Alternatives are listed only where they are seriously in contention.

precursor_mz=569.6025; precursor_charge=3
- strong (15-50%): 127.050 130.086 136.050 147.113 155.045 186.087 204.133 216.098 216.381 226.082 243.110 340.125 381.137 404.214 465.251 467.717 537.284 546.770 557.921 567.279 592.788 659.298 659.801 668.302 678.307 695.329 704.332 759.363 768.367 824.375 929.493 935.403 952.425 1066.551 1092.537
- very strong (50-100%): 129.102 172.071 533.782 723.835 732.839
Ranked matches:
  GNAGGM(ox)HHHRINFDK, probability 0.99
PTMs: oxidation on M6; Monoisotopic mass: 1705.7856 Da; Precursor mass error: +0.1 ppm; Share of listed intensity explained: 59%; Bonds covered: 6 of 14; Protein match: Large ribosomal subunit protein uL15 (Rpl27a, P14115); Observed mass: 1705.786 Da; Order not fixed by the main ion series: G1-N2, G5-H7, H9-D14
Annotation: 129.102 (y1-H2O+), 130.086 (y1-NH3+), 147.113 (y1+), 155.045 (b2-NH3+), 172.071 (b2+), 186.087 (int. NA), 226.082 (b3-NH3+), 243.110 (b3+), 340.125 (b5-NH3+), 381.137 (b8-NH3++), 465.251 (y7++), 533.782 (y8++), 695.329 (y11-H2O++), 704.332 (y11++), 723.835 (y12-H2O++), 732.839 (y12++), 759.363 (y13-H2O++), 768.367 (y13++), 929.493 (y7+), 1066.551 (y8+)

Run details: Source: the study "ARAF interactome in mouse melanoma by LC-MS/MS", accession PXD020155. Species sampled: Mus musculus. Proteolysis was carried out with trypsin. Instrument: Q Exactive HF-X; fragmentation: HCD.